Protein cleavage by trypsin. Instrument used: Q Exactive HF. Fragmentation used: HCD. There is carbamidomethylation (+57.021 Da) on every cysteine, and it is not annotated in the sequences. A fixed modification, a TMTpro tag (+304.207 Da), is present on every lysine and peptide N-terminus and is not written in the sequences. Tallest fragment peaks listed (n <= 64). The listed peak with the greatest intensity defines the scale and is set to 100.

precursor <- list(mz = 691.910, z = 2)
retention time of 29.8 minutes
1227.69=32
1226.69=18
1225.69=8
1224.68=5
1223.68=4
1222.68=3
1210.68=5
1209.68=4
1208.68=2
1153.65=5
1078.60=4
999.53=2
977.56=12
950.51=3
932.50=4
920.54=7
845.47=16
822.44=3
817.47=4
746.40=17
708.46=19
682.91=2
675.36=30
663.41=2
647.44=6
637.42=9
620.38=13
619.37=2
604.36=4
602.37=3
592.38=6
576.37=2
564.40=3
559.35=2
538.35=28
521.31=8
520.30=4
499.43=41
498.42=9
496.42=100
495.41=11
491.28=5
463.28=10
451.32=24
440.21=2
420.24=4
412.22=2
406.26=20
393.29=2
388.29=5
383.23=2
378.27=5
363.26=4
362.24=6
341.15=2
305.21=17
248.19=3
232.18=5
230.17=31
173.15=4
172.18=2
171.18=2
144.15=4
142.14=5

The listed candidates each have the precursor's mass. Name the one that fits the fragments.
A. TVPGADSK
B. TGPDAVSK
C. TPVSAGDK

Option B. Matched b and y ions per candidate: 6 for A, 12 for B and 5 for C.

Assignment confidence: very strong, 99%
Explained peaks: 305.21: cleaved tag, 341.15: internal-GPDA, 378.27: a1+, 406.26: b1+, 451.32: y1+, 463.28: b2+, 538.35: y2+, 637.42: y3+, 675.36: b4+, 682.91: parent-H2O++, 708.46: y4+, 746.40: b5+, 817.47: a6+, 845.47: b6+, 920.54: y6+, 932.50: b7+, 977.56: y7+